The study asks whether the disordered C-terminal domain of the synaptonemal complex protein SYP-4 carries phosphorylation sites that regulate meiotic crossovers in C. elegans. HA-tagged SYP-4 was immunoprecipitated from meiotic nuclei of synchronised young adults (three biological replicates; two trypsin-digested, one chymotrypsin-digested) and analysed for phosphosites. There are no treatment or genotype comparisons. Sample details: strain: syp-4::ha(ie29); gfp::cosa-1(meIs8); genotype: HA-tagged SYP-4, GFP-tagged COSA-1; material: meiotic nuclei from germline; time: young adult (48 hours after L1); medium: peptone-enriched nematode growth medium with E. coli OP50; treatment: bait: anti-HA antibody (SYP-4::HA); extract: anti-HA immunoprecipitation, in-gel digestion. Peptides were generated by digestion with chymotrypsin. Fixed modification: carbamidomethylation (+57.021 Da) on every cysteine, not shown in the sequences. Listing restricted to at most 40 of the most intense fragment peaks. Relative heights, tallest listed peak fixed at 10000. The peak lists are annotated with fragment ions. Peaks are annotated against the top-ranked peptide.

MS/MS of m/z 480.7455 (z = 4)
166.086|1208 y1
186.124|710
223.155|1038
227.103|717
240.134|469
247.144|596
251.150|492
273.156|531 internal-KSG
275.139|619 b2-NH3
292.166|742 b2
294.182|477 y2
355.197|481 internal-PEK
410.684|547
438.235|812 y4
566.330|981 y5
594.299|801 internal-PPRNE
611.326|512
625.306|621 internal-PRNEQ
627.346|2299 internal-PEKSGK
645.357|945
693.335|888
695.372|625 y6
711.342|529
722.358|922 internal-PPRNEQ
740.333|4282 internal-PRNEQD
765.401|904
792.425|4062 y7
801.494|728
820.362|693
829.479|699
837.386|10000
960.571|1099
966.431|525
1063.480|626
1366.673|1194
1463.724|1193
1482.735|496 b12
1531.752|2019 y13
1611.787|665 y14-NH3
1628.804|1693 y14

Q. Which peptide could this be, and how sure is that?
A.
1) YKPPRNEQDPEKSGKF (high, 99%)

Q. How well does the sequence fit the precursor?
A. Calculation gives m/z 480.7457, hence an error of -0.4 ppm.

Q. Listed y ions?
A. y1, y2, y4, y5, y6, y7, y13 and y14.